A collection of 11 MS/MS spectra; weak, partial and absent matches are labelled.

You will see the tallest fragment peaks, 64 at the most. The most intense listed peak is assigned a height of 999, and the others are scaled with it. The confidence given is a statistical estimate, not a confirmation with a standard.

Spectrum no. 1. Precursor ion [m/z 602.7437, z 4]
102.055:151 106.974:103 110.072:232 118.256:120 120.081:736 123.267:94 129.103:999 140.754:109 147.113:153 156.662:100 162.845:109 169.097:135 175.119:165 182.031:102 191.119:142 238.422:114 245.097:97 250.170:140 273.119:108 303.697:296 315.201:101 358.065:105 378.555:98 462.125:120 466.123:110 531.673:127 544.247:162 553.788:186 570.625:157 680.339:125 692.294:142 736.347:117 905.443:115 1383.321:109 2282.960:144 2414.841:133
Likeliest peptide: not identified

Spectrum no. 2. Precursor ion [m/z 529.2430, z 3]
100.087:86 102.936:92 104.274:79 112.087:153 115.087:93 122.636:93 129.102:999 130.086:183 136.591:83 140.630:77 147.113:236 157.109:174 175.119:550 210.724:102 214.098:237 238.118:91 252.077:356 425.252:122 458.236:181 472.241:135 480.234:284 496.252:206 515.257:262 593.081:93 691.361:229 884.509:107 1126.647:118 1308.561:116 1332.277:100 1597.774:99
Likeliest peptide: none found

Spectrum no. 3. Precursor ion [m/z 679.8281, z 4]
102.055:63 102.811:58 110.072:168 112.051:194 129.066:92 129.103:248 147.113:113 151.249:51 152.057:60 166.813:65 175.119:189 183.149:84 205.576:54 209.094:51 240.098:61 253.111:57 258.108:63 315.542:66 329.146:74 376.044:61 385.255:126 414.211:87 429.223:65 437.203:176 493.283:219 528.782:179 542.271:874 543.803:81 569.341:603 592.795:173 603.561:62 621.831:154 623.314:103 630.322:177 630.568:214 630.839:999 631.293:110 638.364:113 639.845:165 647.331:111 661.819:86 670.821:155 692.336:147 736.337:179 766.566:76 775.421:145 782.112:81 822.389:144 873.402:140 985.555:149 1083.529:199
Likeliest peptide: no peptide assigned

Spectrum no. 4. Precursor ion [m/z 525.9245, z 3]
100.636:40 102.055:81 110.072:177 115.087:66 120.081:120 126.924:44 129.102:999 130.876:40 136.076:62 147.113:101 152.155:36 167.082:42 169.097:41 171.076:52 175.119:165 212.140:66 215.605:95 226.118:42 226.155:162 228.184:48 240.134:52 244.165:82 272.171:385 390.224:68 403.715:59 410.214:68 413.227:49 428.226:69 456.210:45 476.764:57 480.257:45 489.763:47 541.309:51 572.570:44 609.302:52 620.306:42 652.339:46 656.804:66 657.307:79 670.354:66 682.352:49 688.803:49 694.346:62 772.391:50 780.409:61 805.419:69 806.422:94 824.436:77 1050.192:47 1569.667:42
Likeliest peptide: none found

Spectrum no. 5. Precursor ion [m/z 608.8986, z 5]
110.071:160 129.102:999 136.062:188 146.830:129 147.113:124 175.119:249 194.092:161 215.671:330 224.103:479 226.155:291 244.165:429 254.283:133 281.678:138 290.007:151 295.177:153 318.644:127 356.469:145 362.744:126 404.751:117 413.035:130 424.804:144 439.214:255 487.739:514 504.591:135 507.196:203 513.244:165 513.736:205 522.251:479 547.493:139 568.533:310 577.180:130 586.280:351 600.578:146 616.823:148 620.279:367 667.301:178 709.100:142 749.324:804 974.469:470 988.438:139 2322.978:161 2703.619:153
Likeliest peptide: unassigned

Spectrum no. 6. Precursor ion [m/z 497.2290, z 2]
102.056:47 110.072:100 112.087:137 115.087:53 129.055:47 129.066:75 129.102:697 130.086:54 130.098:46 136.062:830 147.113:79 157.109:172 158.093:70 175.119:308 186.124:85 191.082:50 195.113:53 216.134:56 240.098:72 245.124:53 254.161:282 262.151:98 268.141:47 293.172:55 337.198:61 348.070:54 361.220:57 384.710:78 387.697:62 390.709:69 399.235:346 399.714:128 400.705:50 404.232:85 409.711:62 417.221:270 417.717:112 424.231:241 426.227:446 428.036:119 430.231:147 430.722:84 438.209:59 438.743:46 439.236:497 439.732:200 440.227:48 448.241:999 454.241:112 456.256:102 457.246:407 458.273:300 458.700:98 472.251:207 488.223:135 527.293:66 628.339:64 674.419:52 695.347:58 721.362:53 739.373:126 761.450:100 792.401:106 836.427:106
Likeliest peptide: unidentified

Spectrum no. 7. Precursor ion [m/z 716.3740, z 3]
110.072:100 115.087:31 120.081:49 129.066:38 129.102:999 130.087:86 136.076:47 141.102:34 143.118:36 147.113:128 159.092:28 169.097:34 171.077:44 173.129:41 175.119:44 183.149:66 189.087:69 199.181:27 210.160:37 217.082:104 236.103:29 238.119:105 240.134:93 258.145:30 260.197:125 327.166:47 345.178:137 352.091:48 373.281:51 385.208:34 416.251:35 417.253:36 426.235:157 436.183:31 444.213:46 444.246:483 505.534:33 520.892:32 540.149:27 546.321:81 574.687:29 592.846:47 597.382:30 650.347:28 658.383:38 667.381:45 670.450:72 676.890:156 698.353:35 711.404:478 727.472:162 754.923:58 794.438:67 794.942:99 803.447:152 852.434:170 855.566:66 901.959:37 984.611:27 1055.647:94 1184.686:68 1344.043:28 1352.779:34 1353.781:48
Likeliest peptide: SEKVPSS(+79.97)PAEAEKGPSLLLK
Est. probability: 90%
Close rivals: SEKVPS(+79.97)SPAEAEKGPSLLLK (10%)
These differ only in where the modification sits.
Labelled peaks (best match):
| m/z | ion |
|---|---|
| 129.10 | y(1)-H2O+ |
| 444.25 | b(4)+ |
| 711.40 | y(14)-H3PO4++ |
| 852.43 | y(16)++ |
| 727.47 | y(7)+ |
| 426.24 | b(4)-H2O+ |
| 676.89 | y(13)++ |
| 803.45 | y(16)-H3PO4++ |
| 345.18 | b(3)+ |
| 147.11 | y(1)+ |
| 260.20 | y(2)+ |
| 217.08 | b(2)+ |
| 1055.65 | y(10)+ |
| 240.13 | internal EK-H2O |
| 130.09 | y(1)-NH3+ |
| 670.45 | y(6)+ |
| 189.09 | a(2)+ |
| 1184.69 | y(11)+ |
| 855.57 | y(8)+ |
| 754.92 | y(15)-H3PO4++ |
| 373.28 | y(3)+ |
| 1353.78 | y(13)+ M+1 |
| 352.09 | internal PSS(+79.97) |
| 327.17 | b(3)-H2O+ |
| 592.85 | y(11)++ |
| 416.25 | a(4)+ |
| 1352.78 | y(13)+ |
| 141.10 | internal PA-CO |
| 169.10 | internal PA |
| 258.15 | internal EK |
| 984.61 | y(9)+ |

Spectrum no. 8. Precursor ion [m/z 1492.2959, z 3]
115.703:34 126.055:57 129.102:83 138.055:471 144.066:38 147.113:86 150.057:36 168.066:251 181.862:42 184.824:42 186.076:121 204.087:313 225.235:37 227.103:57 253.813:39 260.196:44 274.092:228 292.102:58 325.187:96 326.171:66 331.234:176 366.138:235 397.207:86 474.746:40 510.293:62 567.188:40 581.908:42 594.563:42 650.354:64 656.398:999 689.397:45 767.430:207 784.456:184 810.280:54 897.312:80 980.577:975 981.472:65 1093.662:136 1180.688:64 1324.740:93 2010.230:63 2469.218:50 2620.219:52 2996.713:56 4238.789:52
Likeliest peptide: no reliable match

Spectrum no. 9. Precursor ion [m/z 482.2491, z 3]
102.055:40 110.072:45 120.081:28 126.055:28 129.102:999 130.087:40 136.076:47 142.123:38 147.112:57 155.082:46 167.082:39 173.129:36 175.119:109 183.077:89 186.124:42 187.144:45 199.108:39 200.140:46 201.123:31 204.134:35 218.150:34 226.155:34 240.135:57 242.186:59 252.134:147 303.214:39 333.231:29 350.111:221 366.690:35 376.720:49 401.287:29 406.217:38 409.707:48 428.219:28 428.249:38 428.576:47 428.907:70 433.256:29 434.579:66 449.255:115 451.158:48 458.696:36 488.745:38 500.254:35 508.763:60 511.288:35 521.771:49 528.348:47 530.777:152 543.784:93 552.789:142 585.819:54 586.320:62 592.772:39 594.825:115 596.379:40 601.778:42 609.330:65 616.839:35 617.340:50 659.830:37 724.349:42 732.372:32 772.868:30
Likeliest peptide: none found

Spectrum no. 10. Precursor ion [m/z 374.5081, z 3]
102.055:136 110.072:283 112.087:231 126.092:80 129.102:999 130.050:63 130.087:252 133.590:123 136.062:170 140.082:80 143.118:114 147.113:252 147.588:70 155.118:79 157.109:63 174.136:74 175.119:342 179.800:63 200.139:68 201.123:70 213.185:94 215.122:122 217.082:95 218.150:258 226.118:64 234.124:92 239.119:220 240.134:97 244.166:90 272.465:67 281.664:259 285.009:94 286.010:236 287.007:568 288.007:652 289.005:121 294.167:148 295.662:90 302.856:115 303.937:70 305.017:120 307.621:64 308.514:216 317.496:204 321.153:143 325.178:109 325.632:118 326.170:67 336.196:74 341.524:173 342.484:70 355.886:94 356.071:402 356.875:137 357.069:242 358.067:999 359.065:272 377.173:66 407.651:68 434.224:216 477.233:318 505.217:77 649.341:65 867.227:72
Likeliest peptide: RHNS(+79.97)ISEAK
Est. probability: 99%
Labelled peaks:
| m/z | ion |
|---|---|
| 129.10 | y(1)-H2O+ |
| 477.23 | b(4)-H3PO4+ |
| 110.07 | imm H |
| 218.15 | y(2)+ |
| 147.11 | y(1)+ |
| 130.09 | y(1)-NH3+ |
| 112.09 | imm R-NH3 |
| 239.12 | b(4)-H3PO4++ |
| 434.22 | y(4)+ |
| 294.17 | b(2)+ |
| 102.06 | imm E |
| 295.66 | b(5)-H3PO4++ |
| 147.59 | b(2)++ |
| 201.12 | y(2)-NH3+ |
| 200.14 | y(2)-H2O+ |

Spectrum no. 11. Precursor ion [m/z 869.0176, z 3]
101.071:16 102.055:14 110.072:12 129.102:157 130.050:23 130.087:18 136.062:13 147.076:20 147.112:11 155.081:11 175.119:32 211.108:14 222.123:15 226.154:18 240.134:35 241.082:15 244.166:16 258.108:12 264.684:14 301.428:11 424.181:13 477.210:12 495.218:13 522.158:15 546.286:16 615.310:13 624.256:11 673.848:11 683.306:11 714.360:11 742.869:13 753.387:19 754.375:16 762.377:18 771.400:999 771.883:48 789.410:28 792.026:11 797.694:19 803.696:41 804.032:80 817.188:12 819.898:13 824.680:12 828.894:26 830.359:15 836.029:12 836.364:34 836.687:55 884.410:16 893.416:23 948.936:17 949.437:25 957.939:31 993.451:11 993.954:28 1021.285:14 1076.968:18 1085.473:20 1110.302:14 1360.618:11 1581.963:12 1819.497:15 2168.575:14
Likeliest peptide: no reliable match

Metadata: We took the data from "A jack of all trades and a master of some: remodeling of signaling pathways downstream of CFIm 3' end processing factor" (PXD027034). The sample was taken from Homo sapiens. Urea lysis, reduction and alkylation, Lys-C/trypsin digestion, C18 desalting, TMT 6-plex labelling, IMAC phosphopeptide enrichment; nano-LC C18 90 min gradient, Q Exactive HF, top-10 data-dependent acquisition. The measurements were made on Q Exactive HF.